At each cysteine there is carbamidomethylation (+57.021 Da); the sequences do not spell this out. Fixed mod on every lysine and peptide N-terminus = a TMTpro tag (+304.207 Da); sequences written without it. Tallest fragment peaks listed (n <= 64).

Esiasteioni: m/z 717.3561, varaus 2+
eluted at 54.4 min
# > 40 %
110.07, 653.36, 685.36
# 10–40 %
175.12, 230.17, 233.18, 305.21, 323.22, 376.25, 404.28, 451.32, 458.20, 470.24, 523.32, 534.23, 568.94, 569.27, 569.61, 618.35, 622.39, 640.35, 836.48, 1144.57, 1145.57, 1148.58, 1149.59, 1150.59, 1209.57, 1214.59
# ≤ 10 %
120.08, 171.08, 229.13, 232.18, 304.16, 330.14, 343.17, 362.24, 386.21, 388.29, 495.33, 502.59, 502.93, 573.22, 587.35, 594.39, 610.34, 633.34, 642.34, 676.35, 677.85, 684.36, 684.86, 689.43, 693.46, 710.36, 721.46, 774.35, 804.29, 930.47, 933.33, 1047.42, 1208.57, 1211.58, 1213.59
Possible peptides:
1. AFVVDM(ox)M(ox)ER (0.90)
Modifications: oxidation on M6 and oxidation on M7; Elemental formula: C55[13C]7H101N13[15N]2O19S2; Error: -2.7 ppm; Intensity explained: 24%; Backbone bonds with an ion: 7 of 8; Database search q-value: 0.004; Organism: Homo sapiens; Precursor neutral mass: 1432.698 Da
Fragment ions: 120.08 [imm(F)] | 175.12 [y_1+] | 304.16 [y_2+] | 305.21 [intact tag] | 376.25 [b_1+] | 495.33 [a_2+] | 523.32 [b_2+] | 534.23 [y_4-CH4SO+] | 594.39 [a_3+] | 622.39 [b_3+] | 685.36 [prec-CH4SO++] | 693.46 [a_4+] | 721.46 [b_4+] | 836.48 [b_5+]

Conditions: Sample source (organism): Homo sapiens. Proteins were digested with trypsin. Note that the data were acquired on Orbitrap Exploris 480 with HCD fragmentation.